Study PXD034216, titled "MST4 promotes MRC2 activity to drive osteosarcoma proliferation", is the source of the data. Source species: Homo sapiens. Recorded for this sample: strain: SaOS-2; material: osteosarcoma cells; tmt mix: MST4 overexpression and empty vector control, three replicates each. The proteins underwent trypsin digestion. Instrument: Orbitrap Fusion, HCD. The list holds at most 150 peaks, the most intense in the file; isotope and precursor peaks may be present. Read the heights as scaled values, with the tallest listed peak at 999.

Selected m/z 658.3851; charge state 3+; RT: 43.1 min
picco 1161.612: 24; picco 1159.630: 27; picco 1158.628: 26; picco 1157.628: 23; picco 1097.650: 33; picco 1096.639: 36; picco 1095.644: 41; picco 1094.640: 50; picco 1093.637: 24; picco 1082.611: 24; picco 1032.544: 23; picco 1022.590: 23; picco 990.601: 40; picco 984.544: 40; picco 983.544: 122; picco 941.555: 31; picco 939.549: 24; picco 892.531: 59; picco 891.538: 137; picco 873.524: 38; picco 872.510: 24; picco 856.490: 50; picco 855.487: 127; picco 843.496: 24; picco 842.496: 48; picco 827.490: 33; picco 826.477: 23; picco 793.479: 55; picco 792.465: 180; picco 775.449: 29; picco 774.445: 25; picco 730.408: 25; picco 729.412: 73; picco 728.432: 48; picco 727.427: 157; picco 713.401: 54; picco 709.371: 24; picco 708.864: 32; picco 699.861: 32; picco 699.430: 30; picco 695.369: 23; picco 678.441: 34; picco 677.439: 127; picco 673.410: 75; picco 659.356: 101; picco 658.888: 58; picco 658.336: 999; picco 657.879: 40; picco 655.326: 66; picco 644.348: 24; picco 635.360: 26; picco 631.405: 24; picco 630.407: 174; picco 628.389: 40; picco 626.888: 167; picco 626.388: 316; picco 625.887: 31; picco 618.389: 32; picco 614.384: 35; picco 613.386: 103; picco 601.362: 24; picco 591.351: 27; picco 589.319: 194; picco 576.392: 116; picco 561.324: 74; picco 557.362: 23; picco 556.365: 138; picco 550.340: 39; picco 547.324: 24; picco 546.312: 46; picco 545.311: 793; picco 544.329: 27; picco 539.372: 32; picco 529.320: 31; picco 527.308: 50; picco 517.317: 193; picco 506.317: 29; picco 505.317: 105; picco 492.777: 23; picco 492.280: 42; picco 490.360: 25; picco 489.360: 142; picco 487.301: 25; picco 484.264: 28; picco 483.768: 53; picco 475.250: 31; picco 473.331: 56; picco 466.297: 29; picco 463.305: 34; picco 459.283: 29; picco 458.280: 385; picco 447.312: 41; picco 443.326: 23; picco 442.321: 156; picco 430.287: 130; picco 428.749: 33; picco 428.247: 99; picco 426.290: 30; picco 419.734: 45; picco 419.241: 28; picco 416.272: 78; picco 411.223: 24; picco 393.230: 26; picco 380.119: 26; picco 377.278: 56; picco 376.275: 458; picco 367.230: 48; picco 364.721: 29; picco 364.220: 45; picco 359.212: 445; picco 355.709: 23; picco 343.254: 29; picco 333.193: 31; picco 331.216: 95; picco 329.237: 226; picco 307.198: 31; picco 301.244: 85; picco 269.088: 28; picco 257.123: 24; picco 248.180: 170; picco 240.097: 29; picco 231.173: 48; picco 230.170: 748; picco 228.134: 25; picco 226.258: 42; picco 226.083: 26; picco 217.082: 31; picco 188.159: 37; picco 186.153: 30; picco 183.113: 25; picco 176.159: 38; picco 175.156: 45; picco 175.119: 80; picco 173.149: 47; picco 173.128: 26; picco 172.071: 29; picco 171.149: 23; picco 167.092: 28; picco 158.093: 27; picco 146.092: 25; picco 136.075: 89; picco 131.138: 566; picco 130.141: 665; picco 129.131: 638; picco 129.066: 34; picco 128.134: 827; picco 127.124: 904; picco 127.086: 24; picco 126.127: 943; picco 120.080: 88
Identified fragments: 376.275 y1 +K[TMT6plex]; 489.360 y2 +L; 576.392 y3 +S; 677.439 y4 +T; 792.465 y5 +D; 891.538 y6 +V; 990.601 y7 +V; 329.237 b1 +[TMT6plex]-V; 442.321 b2 +L; 556.365 b3 +N; 613.386 b4 +G; 727.427 b5 +N; 855.487 b6 +Q; 983.544 b7 +Q; 1082.611 b8 +V; 873.524 y6-H2O; 301.244 a1; 699.430 a5; 827.490 a6; 230.170 whole tag; 126.127 tag reporter; 127.124 tag reporter; 128.134 tag reporter; 129.131 tag reporter; 130.141 tag reporter; 131.138 tag reporter; 231.173 whole tag iso1; 377.278 y1 iso1; 443.326 b2 iso1; 490.360 y2 iso1; 614.384 b4 iso1; 678.441 y4 iso1; 728.432 b5 iso1; 856.490 b6 iso1; 984.544 b7 iso1
Best hit: [TMT6plex]-VLNGNQQVVDTSLK[TMT6plex] (99%)
Molecular formula: C80[13C]8H151N21[15N]2O27 | Calculated mass: 1972.1359 Da | Mass error: -1.2 ppm | Share of listed intensity explained: 50% | Backbone bonds with an ion: 13 of 13 | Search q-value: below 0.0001 | Protein match: FMR1-interacting protein NUFIP2 (NUFIP2, Q7Z417) | Position in protein: 123-136 | Species: Homo sapiens | Residues whose order the peaks leave open: none